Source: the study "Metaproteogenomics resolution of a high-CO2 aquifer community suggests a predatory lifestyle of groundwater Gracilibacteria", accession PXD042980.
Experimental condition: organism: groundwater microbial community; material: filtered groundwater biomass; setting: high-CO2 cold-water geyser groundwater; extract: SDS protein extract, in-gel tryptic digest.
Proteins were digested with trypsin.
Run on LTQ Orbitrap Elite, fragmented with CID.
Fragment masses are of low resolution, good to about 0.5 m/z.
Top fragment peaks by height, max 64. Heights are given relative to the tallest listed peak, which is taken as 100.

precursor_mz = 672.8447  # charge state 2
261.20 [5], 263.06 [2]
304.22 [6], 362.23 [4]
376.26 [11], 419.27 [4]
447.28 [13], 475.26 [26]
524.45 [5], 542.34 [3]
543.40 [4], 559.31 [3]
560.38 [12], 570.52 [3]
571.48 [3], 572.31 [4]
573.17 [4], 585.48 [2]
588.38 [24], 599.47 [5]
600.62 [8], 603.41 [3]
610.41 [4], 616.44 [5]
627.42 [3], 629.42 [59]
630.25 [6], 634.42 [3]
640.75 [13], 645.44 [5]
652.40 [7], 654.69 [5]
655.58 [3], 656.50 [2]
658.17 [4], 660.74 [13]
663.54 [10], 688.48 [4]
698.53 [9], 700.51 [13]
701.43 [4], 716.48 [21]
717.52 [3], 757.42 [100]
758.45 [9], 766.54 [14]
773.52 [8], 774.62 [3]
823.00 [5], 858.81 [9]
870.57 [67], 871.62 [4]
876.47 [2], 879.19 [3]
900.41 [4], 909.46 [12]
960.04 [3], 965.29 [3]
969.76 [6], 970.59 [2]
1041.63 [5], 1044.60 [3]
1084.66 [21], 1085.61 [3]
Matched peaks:
304.22: y2+
419.27: y3+
629.42: y5+
700.51: y6+
757.42: y7+
870.57: y8+
969.76: y9+
1084.66: y10+
616.44: y11++
261.20: b2+
376.26: b3+
475.26: b4+
588.38: b5+
645.44: b6+
716.48: b7+
1041.63: b10+
570.52: b5-H2O+
627.42: b6-H2O+
698.53: b7-H2O+
447.28: a4+
560.38: a5+
688.48: a7+
630.25: y5+ M+1
701.43: y6+ M+1
717.52: b7+ M+1
758.45: y7+ M+1
871.62: y8+ M+1
970.59: y9+ M+1
1085.61: y10+ M+1
Proposed peptide: IM[Oxidation]DVLGAPIDER, 0.99
Calculated mass: 1343.6755 Da; Mass error: -0.5 ppm; Matched intensity: 71%